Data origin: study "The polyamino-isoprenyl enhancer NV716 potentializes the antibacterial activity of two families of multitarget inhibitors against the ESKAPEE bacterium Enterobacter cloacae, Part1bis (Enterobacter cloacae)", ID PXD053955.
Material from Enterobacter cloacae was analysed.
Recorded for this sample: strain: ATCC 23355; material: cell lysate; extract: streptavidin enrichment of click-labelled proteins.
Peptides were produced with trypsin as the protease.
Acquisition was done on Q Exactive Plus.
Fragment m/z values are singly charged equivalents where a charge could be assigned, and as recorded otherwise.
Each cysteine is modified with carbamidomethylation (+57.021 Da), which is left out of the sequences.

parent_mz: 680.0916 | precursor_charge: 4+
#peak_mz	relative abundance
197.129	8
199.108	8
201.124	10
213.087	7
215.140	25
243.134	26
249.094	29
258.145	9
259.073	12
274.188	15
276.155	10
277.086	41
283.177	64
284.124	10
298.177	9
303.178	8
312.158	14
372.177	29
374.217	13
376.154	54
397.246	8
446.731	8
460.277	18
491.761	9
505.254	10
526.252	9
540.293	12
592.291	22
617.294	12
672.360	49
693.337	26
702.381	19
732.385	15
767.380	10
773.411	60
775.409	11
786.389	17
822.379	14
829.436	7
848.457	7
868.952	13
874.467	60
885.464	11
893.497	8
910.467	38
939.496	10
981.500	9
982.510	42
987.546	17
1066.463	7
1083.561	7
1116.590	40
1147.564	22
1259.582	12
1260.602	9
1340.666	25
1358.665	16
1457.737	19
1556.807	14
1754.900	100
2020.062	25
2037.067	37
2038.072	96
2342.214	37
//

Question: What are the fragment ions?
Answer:
ion	m/z
y2	276.16
y4	460.28
y6	672.36
y7	773.41
y8	910.47
y9	981.50
y11	1259.58
y12	1358.67
y13	1457.74
y14	1556.81
y15^2	829.44
y16	1754.90
y19	2037.07
y21^3	732.39
y22	2342.21
b2	277.09
b3	376.15
y2-H2O	258.15
y8-H2O^2	446.73
y12-H2O	1340.67
y16-H2O^2	868.95
y19-NH3	2020.06
b2-CH4SO	213.09
b2-H2O	259.07
b3-CH4SO	312.16
b6-CH4SO	617.29
a2	249.09
int. PT	199.11
int. TV	201.12
int. LE-CO	215.14
int. LE	243.13
int. PGK	283.18
int. PDA	284.12
int. PTV	298.18
int. PTVV	397.25
int. PDALE	526.25

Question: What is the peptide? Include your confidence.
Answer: M[Oxidation]EVFSAPGKPTVVVDYAHTPDALEK
Est. probability: 99%
Close rivals: -

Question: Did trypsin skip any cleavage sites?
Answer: No, none.